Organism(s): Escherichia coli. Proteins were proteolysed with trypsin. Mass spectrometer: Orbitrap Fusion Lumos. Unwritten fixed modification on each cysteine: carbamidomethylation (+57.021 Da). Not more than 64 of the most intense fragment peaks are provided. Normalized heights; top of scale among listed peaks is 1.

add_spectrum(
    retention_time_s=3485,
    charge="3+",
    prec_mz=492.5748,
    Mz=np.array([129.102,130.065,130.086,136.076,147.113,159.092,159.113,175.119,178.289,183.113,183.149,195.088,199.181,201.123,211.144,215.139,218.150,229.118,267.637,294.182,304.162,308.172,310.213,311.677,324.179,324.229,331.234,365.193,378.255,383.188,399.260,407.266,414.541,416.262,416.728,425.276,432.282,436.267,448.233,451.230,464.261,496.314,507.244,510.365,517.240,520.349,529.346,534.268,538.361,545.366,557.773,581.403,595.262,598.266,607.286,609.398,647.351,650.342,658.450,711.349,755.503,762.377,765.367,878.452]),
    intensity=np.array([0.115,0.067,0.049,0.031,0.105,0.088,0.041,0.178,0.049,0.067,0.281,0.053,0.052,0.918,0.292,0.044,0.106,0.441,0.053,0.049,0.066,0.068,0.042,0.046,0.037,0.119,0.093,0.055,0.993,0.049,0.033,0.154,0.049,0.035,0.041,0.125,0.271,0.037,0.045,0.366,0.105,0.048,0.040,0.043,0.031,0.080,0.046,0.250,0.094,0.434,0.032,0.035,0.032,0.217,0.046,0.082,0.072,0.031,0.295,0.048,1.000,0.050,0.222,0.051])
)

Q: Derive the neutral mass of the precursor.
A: By the relation M = (m/z − 1.00728) × 3, M is 1474.703 Da.

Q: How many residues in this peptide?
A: A total of 12 residues.

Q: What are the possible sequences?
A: LGHGVWDLM[Oxidation]FER, 99%

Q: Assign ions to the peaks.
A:
ion	m/z
y1	175.119
y2	304.162
y3	451.230
y4	598.266
y5	711.349
b3	308.172
b4	365.193
b5	464.261
b6	650.342
b7	765.367
b7^2	383.188
b8	878.452
y4-CH4SO	534.268
y5-CH4SO	647.351
y6-CH4SO	762.377
a5	436.267
imm W	159.092

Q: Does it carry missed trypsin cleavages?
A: None.

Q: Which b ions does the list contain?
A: b3, b4, b5, b6, b7 and b8.